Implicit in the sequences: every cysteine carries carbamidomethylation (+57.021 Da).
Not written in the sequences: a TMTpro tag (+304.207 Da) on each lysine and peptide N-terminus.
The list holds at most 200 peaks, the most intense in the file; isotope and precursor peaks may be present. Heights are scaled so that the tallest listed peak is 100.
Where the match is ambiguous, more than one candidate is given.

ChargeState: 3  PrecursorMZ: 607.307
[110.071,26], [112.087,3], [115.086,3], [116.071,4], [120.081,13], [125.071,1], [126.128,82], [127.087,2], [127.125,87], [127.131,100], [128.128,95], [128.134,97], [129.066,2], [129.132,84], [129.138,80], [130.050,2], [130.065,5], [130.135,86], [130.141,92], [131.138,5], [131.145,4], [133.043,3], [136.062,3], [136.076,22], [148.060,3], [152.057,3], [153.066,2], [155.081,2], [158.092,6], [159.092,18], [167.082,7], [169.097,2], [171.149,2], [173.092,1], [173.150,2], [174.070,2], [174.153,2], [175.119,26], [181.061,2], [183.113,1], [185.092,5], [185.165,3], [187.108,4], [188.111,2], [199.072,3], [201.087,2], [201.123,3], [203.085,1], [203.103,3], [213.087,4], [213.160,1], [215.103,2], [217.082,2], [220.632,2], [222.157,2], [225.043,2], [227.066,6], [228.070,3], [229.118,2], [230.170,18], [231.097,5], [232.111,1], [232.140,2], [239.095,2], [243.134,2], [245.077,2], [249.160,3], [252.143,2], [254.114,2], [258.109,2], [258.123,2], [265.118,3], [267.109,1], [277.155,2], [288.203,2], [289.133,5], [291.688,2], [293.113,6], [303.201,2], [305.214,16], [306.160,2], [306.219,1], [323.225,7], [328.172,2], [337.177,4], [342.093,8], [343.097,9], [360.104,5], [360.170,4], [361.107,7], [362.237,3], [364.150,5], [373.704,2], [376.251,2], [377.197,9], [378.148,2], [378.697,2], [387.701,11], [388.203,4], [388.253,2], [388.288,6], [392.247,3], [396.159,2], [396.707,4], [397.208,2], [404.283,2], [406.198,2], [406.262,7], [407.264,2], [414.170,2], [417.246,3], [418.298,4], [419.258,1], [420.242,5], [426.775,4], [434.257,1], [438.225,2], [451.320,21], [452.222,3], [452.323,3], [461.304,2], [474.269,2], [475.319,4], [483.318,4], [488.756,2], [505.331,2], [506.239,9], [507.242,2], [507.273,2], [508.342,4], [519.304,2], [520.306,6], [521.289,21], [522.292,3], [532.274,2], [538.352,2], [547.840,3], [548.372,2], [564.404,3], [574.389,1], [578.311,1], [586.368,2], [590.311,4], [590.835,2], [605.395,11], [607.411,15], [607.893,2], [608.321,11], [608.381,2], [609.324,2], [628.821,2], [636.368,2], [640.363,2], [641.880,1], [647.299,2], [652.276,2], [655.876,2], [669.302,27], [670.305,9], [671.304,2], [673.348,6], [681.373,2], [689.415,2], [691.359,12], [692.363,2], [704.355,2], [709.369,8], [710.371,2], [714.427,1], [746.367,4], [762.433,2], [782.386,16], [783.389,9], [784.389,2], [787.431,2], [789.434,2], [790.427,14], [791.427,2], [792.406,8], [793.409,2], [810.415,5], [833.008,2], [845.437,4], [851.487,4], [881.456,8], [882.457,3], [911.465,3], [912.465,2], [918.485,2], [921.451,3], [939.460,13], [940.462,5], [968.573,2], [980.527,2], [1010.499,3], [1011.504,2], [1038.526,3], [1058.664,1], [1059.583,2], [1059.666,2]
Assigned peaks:
175.119 → y1 +R
306.160 → y2 +M
377.197 → y3 +A
506.239 → y4 +E
669.302 → y5 +Y
782.386 → y6 +I
881.456 → y7 +V
1010.499 → y8 +E
406.262 → b1 +T
521.289 → b2 +D
709.369 → b4 +ST
810.415 → b5 +T
939.460 → b6 +E
1038.526 → b7 +V
158.092 → y1-NH3
289.133 → y2-NH3
360.170 → y3-NH3
652.276 → y5-NH3
590.311 → b3-H2O
691.359 → b4-H2O
792.406 → b5-H2O
921.451 → b6-H2O
681.373 → a4
911.465 → a6
364.150 → int. YEA
406.198 → int. IYE
112.087 → Imm-R-NH3
136.076 → Imm-Y
305.214 → tag ion
126.128 → tag reporter
127.125 → tag reporter
127.131 → tag reporter
128.128 → tag reporter
128.134 → tag reporter
129.132 → tag reporter
129.138 → tag reporter
130.135 → tag reporter
130.141 → tag reporter
131.138 → tag reporter
131.145 → tag reporter
306.219 → tag ion 13C
407.264 → b1 13C
507.242 → y4 13C
522.292 → b2 13C
670.305 → y5 13C
671.304 → y5 13C2
692.363 → b4-H2O 13C
710.371 → b4 13C
783.389 → y6 13C
784.389 → y6 13C2
793.409 → b5-H2O 13C
882.457 → y7 13C
912.465 → a6 13C
940.462 → b6 13C
1011.504 → y8 13C
Top hit: TDSTTEVIYEAMR (0.99)
Modified residues: only the fixed ones | Molecular formula: C71[13C]7H127N17[15N]2O28S | Intensity explained: 68% | Bond coverage: 11 of 12 | Order not fixed by the main ion series: S3-T4

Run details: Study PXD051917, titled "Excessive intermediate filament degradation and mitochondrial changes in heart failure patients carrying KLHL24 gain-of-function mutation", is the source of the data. Organism of origin: Homo sapiens. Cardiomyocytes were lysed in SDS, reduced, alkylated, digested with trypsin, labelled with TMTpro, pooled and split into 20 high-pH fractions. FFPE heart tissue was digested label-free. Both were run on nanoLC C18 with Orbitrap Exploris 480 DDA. Protein cleavage by trypsin. Mass spectrometer: Orbitrap Exploris 480. Fragmentation method: HCD.